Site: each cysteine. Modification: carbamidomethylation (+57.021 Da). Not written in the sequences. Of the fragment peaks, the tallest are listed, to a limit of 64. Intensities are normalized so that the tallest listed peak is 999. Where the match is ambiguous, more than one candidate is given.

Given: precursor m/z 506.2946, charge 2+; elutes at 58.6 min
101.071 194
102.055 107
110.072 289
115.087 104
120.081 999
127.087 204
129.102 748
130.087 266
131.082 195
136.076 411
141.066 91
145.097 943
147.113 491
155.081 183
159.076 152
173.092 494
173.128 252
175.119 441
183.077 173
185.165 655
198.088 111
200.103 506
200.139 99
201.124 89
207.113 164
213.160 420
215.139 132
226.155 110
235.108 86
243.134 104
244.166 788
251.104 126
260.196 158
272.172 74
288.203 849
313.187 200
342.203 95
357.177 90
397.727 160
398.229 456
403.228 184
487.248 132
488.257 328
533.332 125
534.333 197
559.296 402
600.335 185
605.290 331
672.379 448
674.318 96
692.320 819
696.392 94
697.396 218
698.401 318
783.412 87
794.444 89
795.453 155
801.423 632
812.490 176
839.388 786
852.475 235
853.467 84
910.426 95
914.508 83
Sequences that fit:
#1 AQLVIAGDPK - 99%
Modifications: none | Theoretical neutral mass: 1010.5760 Da | Precursor error: -1.4 ppm | Explained intensity: 21% | Neutral mass: 1010.575 Da | Order not shown by the fragments: A1-Q2, A6-D8
Assignments:
147.113,y(1) +K
244.166,y(2) +P
487.248,y(5) +AGD
600.335,y(6) +I
812.490,y(8) +LV
200.103,b(2) +AQ
313.187,b(3) +L
129.102,y(1)-H2O
130.087,y(1)-NH3
226.155,y(2)-H2O
183.077,b(2)-NH3
101.071,imm(Q)

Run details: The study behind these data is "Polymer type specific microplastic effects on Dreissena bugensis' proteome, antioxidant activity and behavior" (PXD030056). The sample analysed here came from Dreissena rostriformis bugensis. Proteolytic enzyme: trypsin. Recorded on Q Exactive HF-X.